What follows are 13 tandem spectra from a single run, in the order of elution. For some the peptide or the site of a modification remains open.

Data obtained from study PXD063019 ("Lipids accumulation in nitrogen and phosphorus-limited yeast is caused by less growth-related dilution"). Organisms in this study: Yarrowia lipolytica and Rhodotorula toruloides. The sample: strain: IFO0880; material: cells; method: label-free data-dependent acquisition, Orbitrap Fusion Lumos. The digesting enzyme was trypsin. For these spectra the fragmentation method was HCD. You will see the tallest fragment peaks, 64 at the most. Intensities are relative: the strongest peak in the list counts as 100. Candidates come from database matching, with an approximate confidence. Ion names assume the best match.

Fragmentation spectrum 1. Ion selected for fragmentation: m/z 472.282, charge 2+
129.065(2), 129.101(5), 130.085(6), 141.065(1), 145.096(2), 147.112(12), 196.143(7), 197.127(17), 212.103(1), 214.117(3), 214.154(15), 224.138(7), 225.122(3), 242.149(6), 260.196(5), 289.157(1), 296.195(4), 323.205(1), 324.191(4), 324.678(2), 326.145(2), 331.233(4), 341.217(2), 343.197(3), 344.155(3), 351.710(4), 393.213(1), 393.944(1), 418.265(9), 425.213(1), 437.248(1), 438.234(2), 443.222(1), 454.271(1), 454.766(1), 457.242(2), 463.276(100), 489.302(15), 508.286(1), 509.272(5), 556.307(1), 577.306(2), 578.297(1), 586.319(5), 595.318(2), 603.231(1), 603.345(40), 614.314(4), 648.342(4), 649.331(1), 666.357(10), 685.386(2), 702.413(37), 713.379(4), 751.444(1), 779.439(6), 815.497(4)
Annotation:
147.11 y1 +K
260.20 y2 +I
331.23 y3 +A
418.27 y4 +S
489.30 y5 +A
603.35 y6 +N
702.41 y7 +V
351.71 y7(2+)
815.50 y8 +L
242.15 b2 +QL
341.22 b3 +V
129.10 y1-18
130.09 y1-17
586.32 y6-17
685.39 y7-17
343.20 y7-17(2+)
224.14 b2-18
225.12 b2-17
323.21 b3-18
324.19 b3-17
437.25 b4-18
438.23 b4-17
508.29 b5-18
509.27 b5-17
595.32 b6-18
666.36 b7-18
779.44 b8-18
214.15 a2
463.28 precursor-18(2+)
214.12 internal VN
344.16 internal NASA
Leading candidate: QLVNASAIK, probability 0.99
Theoretical neutral mass: 942.5498 Da

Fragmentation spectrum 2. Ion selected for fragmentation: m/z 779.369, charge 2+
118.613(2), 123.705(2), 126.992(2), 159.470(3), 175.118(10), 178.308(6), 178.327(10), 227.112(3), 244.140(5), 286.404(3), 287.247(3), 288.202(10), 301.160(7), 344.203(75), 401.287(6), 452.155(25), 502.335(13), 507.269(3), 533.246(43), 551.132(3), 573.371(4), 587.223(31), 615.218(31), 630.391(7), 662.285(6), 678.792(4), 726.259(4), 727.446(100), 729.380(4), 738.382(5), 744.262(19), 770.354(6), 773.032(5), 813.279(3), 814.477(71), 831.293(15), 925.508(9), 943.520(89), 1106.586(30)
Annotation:
175.12 y1 +R
288.20 y2 +L
401.29 y3 +I
502.34 y4 +T
573.37 y5 +A
630.39 y6 +G
727.45 y7 +P
814.48 y8 +S
943.52 y9 +E
1106.59 y10 +Y
244.14 b2 +SR
301.16 b3 +G
452.16 b4 +C[Trioxidation]
615.22 b5 +Y
744.26 b6 +E
831.29 b7 +S
925.51 y9-18
227.11 b2-17
813.28 b7-18
587.22 a5
Leading candidate: SRGC[Trioxidation]YESPGATILR, probability 0.90
Theoretical neutral mass: 1556.7253 Da

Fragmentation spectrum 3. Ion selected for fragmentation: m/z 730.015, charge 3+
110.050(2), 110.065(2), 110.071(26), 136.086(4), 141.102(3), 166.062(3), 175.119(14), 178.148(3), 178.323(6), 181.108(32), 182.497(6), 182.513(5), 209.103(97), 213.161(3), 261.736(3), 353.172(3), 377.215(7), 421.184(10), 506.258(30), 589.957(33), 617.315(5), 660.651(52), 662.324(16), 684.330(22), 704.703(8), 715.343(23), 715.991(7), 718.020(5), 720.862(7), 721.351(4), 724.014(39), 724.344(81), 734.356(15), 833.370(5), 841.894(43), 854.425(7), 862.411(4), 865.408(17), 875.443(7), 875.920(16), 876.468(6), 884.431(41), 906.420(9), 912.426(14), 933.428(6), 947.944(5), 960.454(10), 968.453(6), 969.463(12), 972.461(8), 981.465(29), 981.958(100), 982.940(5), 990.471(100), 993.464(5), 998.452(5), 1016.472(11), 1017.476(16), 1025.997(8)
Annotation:
175.12 y1 +R
377.22 y3 +TT
506.26 y4 +E
865.41 y7 +PFD
734.36 y11(2+)
884.43 y14(2+) +SGR
990.47 y16(2+) +PD
660.65 y16(3+)
1026.00 y17(2+) +A
684.33 y17(3+)
209.10 b2 +HA
421.18 b4 +PD
662.32 b11(2+)
841.89 b14(2+) +PFD
906.42 b15(2+) +E
875.92 y14-17(2+)
933.43 y15-17(2+)
981.47 y16-18(2+)
981.96 y16-17(2+)
1017.48 y17-17(2+)
947.94 b16-18(2+)
998.45 b17-18(2+)
181.11 a2
724.01 precursor-18(3+)
724.34 precursor-17(3+)
110.07 imm H
Leading candidate: HAPDSGRPWYRPFDETTR, probability 0.90
Theoretical neutral mass: 2187.0246 Da

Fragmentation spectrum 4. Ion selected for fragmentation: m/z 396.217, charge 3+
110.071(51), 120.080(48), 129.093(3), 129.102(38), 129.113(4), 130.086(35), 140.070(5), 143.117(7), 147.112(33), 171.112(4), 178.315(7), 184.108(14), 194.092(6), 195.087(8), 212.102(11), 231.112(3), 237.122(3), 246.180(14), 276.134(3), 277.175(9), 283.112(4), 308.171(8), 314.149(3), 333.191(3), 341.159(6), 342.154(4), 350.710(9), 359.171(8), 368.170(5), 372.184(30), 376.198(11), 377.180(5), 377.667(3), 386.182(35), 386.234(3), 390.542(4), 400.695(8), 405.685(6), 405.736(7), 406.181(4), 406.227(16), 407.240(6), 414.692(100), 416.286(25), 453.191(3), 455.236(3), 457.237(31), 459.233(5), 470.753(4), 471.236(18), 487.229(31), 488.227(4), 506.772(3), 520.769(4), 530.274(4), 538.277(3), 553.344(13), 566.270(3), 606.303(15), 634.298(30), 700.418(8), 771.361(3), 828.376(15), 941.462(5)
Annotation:
147.11 y1 +K
246.18 y2 +V
416.29 y4 +GI
553.34 y5 +H
277.18 y5(2+)
700.42 y6 +F
350.71 y6(2+)
212.10 b2 +QT[Dehydrated]
359.17 b3 +F
487.23 b4 +Q
634.30 b5 +F
771.36 b6 +H
386.18 b6(2+)
828.38 b7 +G
414.69 b7(2+)
941.46 b8 +I
471.24 b8(2+)
520.77 b9(2+) +V
129.10 y1-18
130.09 y1-17
406.23 y7-17(2+)
194.09 b2-18
341.16 b3-18
377.18 b6-18(2+)
377.67 b6-17(2+)
405.69 b7-18(2+)
406.18 b7-17(2+)
184.11 a2
459.23 a4
606.30 a5
390.54 precursor-17(3+)
143.12 internal GI-28
171.11 internal GI
195.09 internal HG
231.11 internal T[Dehydrated]F
276.13 internal FQ
308.17 internal HGI
342.15 internal FHG
407.24 internal HGIV
455.24 internal FHGI
110.07 imm H
120.08 imm F
Leading candidate: QT[Dehydrated]FQFHGIVK, probability 0.85
Theoretical neutral mass: 1185.6295 Da

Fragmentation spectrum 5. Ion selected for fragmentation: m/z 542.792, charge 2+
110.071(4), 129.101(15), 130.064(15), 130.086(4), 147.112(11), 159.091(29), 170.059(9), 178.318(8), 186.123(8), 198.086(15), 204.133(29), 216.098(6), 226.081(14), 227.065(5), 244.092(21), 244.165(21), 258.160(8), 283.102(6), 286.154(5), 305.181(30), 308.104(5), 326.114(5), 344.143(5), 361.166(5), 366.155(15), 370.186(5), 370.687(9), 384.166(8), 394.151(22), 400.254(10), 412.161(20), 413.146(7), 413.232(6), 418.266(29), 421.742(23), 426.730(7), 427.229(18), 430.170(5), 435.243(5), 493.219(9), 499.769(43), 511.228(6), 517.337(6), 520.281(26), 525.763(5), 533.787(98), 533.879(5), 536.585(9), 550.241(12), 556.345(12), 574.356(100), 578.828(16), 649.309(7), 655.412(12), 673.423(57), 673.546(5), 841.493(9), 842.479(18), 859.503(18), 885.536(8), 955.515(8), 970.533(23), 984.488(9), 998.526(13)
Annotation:
147.11 y1 +K
204.13 y2 +G
305.18 y3 +T
418.27 y4 +L
517.34 y5 +V
574.36 y6 +G
673.42 y7 +V
859.50 y8 +W
970.53 y9 +E[Dehydrated]
226.08 b2 +NE[Dehydrated]
412.16 b3 +W
511.23 b4 +V
129.10 y1-18
130.09 y1-17
186.12 y2-18
400.25 y4-18
556.35 y6-18
655.41 y7-18
841.49 y8-18
842.48 y8-17
421.74 y8-17(2+)
394.15 b3-18
493.22 b4-18
550.24 b5-18
649.31 b6-18
198.09 a2
384.17 a3
533.79 precursor-18(2+)
258.16 internal WV-28
286.15 internal WV
159.09 imm W
Leading candidate: NE[Dehydrated]WVGVLTGK, probability 0.80

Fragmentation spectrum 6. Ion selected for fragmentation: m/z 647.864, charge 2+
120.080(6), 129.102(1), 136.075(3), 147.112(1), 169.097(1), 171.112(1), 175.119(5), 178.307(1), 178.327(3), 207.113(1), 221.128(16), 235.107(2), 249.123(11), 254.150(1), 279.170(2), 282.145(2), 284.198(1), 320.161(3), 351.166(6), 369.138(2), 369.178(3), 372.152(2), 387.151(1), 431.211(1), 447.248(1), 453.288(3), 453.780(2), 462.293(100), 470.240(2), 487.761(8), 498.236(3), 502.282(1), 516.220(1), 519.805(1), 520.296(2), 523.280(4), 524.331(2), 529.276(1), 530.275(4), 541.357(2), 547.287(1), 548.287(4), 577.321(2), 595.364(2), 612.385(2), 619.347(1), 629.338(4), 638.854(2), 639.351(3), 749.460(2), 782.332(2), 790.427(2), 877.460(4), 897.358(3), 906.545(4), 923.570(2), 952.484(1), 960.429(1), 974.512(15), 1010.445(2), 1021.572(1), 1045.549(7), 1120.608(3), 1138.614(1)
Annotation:
175.12 y1 +R
541.36 y4 +PLR
923.57 y8
462.29 y8(2+)
519.81 y9(2+) +D
372.15 b4
1120.61 b11
524.33 y4-17
595.36 y5-17
906.55 y8-17
453.29 y8-18(2+)
453.78 y8-17(2+)
1021.57 y9-17
638.85 precursor-18(2+)
639.35 precursor-17(2+)
169.10 internal AP
Leading candidate: AGQDPTIAPLRR, probability 0.85
Theoretical neutral mass: 1293.7153 Da

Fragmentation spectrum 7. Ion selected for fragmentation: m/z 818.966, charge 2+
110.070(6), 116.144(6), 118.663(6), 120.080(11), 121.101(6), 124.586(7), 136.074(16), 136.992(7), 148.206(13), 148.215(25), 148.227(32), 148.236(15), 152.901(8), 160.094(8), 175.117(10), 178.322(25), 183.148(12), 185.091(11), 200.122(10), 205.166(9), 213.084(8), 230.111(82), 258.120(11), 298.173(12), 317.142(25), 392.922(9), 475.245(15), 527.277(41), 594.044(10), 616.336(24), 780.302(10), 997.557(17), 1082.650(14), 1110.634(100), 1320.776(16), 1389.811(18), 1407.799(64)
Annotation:
230.11 y2 +PN
317.14 y3 +S
527.28 y5 +PL
997.56 b9
1110.63 b10 +L
1320.78 b12 +PL
1407.80 b13 +S
213.08 y2-17
298.17 b3-18
1082.65 a10
185.09 internal SP
Leading candidate: LTTRPTEVVLPLSPN, probability 0.90
Theoretical neutral mass: 1635.9196 Da

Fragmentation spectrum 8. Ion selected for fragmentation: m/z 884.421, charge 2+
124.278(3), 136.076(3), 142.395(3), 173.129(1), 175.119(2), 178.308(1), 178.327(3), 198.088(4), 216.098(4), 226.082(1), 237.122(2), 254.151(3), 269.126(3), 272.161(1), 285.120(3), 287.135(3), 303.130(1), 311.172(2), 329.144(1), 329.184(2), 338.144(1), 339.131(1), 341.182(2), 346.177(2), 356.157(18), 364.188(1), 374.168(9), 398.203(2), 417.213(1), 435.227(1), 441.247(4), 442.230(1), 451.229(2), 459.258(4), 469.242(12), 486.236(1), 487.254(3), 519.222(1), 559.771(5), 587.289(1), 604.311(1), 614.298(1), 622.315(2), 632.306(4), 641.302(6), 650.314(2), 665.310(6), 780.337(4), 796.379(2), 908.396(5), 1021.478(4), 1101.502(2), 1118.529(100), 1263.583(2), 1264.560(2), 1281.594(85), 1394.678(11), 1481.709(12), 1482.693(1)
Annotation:
175.12 y1 +R
665.31 y4 +C[Nethylmaleimide]YV
780.34 y5 +N[Deamidated]
908.40 y6 +Q
1021.48 y7 +L
1118.53 y8 +P
559.77 y8(2+)
1281.59 y9 +Y
641.30 y9(2+)
1394.68 y10 +I
1481.71 y11 +S
287.14 b3 +ASQ
374.17 b4 +S
487.25 b5 +I
650.31 b6 +Y
1101.50 y8-17
1264.56 y9-17
796.38 y12-18(2+)
269.13 b3-18
356.16 b4-18
469.24 b5-18
632.31 b6-18
459.26 a5
198.09 internal SQ-18
216.10 internal SQ
285.12 internal SQS-18
303.13 internal SQS
311.17 internal QSI-18
329.18 internal QSI
346.18 internal SIY-18
364.19 internal SIY
136.08 imm Y
Leading candidate: ASQSIYPLQN[Deamidated]C[Nethylmaleimide]YVR, probability 0.98
Theoretical neutral mass: 1766.8298 Da

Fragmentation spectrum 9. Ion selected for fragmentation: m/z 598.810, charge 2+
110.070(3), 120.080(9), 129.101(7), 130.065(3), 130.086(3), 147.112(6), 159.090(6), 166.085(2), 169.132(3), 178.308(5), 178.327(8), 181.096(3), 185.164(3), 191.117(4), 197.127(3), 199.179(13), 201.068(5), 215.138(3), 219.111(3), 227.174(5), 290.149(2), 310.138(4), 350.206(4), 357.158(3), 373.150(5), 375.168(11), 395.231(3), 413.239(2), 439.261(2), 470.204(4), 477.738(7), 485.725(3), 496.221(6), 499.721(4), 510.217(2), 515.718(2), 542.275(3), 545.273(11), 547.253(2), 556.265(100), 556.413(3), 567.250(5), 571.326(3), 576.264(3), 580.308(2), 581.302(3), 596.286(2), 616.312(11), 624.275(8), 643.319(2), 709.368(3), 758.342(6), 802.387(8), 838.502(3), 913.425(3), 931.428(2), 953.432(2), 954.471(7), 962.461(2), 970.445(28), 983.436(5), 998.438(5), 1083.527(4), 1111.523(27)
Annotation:
147.11 y1 +K
375.17 y2 +C[Nethylmaleimide]
545.27 y4 +GL
616.31 y5 +A
802.39 y6 +W
913.43 y7 +E[Dehydrated]
970.45 y8 +G
485.73 y8(2+)
1083.53 y9 +L
542.28 y9(2+)
227.17 b2 +LL
395.23 b4 +GE[Dehydrated]
581.30 b5 +W
709.37 b7 +AG
129.10 y1-18
130.09 y1-17
357.16 y2-18
953.43 y8-17
199.18 a2
470.20 internal AGLC[Nethylmaleimide]
159.09 imm W
Leading candidate: LLGE[Dehydrated]WAGLC[Nethylmaleimide]K, probability 0.85
Theoretical neutral mass: 1195.6060 Da

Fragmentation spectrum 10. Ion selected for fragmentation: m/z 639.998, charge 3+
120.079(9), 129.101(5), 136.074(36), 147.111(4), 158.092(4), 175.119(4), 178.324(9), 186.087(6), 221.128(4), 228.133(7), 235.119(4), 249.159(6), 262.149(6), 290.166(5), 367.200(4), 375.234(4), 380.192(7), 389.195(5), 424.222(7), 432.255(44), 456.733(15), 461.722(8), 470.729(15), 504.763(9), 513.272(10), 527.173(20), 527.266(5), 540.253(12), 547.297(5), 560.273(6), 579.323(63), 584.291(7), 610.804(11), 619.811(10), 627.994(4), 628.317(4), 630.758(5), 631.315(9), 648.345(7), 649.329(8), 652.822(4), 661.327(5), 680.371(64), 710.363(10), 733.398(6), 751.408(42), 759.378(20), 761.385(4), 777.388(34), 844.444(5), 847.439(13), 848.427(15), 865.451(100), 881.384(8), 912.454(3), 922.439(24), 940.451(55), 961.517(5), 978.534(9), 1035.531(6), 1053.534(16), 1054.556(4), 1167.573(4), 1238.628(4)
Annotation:
175.12 y1 +R
262.15 y2 +S
375.23 y3 +L
432.26 y4 +G
579.32 y5 +F
290.17 y5(2+)
680.37 y6 +T
751.41 y7 +A
865.45 y8 +N
978.53 y9 +L
844.44 y15(2+)
649.33 b6
777.39 b7 +Q
389.20 b7(2+)
940.45 b8 +Y
470.73 b8(2+)
1053.53 b9 +L
527.27 b9(2+)
1167.57 b10 +N
584.29 b10(2+)
619.81 b11(2+) +A
158.09 y1-17
733.40 y7-18
367.20 y7-18(2+)
847.44 y8-18
848.43 y8-17
424.22 y8-18(2+)
961.52 y9-17
631.32 b6-18
759.38 b7-18
380.19 b7-18(2+)
922.44 b8-18
461.72 b8-18(2+)
1035.53 b9-18
610.80 b11-18(2+)
661.33 b12-18(2+)
912.45 a8
186.09 internal NA
228.13 internal LN
235.12 internal PH
547.30 internal PHLAQ
710.36 internal PHLAQY
120.08 imm F
136.07 imm Y
Leading candidate: Q[Deamidated]TPHLAQYLNATFGLSR, probability 0.95
Theoretical neutral mass: 1916.9745 Da

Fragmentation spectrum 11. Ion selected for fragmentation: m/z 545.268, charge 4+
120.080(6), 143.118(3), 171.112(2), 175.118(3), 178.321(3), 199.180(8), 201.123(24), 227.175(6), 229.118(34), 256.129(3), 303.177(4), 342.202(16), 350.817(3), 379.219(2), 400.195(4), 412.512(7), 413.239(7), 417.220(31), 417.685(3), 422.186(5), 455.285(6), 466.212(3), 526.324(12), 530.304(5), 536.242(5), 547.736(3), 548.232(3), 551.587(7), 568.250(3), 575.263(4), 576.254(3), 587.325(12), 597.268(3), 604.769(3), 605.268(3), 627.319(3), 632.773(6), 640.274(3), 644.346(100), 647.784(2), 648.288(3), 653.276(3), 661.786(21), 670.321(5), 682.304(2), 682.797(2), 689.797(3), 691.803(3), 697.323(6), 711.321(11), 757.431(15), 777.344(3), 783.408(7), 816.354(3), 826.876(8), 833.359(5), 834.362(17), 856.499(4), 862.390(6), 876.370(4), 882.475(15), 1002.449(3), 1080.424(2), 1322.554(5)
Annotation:
175.12 y1 +R
303.18 y2 +Q
417.22 y3 +N
530.30 y4 +I
587.33 y5 +G
644.35 y6 +G
757.43 y7 +I
379.22 y7(2+)
856.50 y8 +V
826.88 y15(2+)
862.39 y16(2+) +A
229.12 b2 +VE
342.20 b3 +I
455.29 b4 +I
526.32 b5 +A
876.37 b8 +PAE[Cation:Fe]
1322.55 b12
400.20 y3-17
627.32 y6-17
201.12 a2
143.12 internal IG-28
171.11 internal IG
199.18 internal II-28
227.18 internal II
120.08 imm F
Leading candidate: VEIIAPAEFQGNVIGGINQR with an iron(III) ion in place of three protons (+52.911 Da); the site is not settled, probability 0.90

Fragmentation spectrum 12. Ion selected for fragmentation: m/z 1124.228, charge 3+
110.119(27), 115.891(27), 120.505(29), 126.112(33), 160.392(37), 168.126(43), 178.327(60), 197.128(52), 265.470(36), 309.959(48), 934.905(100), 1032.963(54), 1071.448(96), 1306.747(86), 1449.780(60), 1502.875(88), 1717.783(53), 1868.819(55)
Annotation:
1071.45 y8
1868.82 y16
934.91 y16(2+)
1032.96 y18(2+) +PV
1306.75 b13
1502.88 b15 +PV
197.13 internal PV
Leading candidate: RLNPIGVDLGLSAPVPVVDTGDNPPEHYYEH, probability 0.60

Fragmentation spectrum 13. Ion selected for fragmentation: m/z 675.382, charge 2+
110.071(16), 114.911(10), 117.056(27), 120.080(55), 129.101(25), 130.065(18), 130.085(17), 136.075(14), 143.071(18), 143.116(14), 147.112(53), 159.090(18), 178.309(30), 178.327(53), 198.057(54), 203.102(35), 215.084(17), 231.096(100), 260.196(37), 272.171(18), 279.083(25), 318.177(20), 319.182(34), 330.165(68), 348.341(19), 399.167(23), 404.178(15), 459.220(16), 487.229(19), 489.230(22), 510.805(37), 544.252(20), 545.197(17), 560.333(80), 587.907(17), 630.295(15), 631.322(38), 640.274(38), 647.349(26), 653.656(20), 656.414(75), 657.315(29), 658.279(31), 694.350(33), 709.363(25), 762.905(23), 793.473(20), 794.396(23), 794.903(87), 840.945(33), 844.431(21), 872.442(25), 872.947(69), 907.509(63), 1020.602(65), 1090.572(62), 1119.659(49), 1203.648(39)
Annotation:
147.11 y1 +K
260.20 y2 +L
656.41 y5 +PWI
793.47 y6 +H
907.51 y7 +N
1020.60 y8 +L
510.81 y8(2+)
1119.66 y9 +V
560.33 y9(2+)
231.10 b2 +TE
330.17 b3 +V
694.35 b6 +LNH
1090.57 b9 +PWI
1203.65 b10 +L
129.10 y1-18
130.09 y1-17
203.10 a2
110.07 imm H
159.09 imm W
Leading candidate: TEVLNHPWILK, probability 0.99
Theoretical neutral mass: 1348.7503 Da